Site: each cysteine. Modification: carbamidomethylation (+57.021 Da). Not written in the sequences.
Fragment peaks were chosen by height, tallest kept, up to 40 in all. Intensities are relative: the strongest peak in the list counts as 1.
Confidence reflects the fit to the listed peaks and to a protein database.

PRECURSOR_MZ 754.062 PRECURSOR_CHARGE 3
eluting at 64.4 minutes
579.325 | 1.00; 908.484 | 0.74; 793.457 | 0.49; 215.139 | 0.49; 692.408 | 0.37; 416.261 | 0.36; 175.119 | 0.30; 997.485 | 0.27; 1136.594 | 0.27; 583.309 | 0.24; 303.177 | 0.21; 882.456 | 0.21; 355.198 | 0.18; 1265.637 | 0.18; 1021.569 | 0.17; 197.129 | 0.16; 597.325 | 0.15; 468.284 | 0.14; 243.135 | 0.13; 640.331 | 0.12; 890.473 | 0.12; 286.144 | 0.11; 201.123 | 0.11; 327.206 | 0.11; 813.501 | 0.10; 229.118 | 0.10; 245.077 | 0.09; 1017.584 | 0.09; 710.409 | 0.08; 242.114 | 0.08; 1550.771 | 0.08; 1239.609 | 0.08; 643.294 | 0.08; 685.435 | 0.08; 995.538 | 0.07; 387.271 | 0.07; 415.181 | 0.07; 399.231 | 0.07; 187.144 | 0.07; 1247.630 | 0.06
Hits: {"ELPSGLLDGLEDLDTLYLQR": 0.99}
Mods: none; Molecular formula: C100H162N24O35; Calculated mass: 2259.1634 Da; Matched intensity: 84%; Bonds covered: 14 of 19; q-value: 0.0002; Protein: Platelet glycoprotein Ib alpha chain (Gp1ba, O35930); Location: 178-197; Species: Mus musculus; Neutral mass: 2259.164 Da
Labelled peaks:
  175.119 y1
  201.123 internal LD-28
  215.139 a2
  229.118 internal LD
  242.114 internal PSG
  243.135 b2
  245.077 internal ED
  303.177 y2
  355.198 internal LPSG
  399.231 y3-17
  415.181 internal DGLE
  416.261 y3
  468.284 internal PSGLL
  579.325 y4
  583.309 internal PSGLLD
  597.325 b6
  692.408 y5
  710.409 b7
  793.457 y6
  882.456 b9
  890.473 y7-18
  908.484 y7
  995.538 b10
  1021.569 y8
  1136.594 y9
  1239.609 b12
  1247.630 y10-18
  1265.637 y10
  1550.771 y13

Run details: organism=Mus musculus. Washed mouse platelets stimulated with thrombin (0.5 U/ml, 5 min); releasate and pellet lysed in SDC, reduced, alkylated, trypsin-digested, StageTip cleanup; nanoLC C18 50 cm, 70 min gradient, Orbitrap DDA top-20 HCD. Recorded for this sample: genotype: wild type; material: platelet releasate; treatment: thrombin 0.5 U/ml; time: 5 min; sex: male. Proteolysis was carried out with trypsin. Peptides were fragmented with HCD and the spectra were recorded on Q Exactive HF.